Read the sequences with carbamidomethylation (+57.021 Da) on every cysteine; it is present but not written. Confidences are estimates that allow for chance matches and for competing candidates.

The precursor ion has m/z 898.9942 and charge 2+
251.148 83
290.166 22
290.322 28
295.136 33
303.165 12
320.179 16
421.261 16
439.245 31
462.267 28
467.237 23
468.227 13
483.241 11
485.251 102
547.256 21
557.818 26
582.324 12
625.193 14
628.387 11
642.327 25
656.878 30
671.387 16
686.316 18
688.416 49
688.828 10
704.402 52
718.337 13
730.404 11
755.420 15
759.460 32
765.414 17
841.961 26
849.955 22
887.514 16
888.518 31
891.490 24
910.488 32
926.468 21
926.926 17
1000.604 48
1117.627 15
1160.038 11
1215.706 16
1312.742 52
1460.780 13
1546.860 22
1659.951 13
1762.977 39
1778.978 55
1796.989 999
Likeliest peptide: HLSFPTNIQAPAVVFR
Posterior probability: 99%
Mods: none
Chemical formula: C84H129N23O21
Calculated mass: 1795.9733 Da
Mass error: +0.3 ppm
Explained intensity: 72%
Backbone bonds with an ion: 11 of 15
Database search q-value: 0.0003
From protein: Isoform C of Fibulin-1 (FBLN1, P23142-4)
Location: 590-605
Cleavage: one end was not made by the enzyme
Peak labels: 251.148 [b_2] | 320.179 [b_3-H2O] | 421.261 [y_3] | 467.237 [b_4-H2O] | 485.251 [b_4] | 557.818 [y_10++] | 656.878 [y_12++] | 671.387 [y_6-NH3] | 688.416 [y_6] | 730.404 [y_13++] | 759.460 [y_7] | 765.414 [y_14-NH3++] | 887.514 [y_8] | 910.488 [b_8] | 1000.604 [y_9] | 1215.706 [y_11] | 1312.742 [y_12] | 1546.860 [y_14] | 1659.951 [y_15] | 1796.989 [prec]

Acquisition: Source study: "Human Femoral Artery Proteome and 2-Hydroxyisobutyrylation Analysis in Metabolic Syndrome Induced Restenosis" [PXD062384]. Sample source (organism): Homo sapiens. Cleaved with trypsin. Source instrument: timsTOF Pro. The software merged each recognised isotope cluster into one peak at charge 1.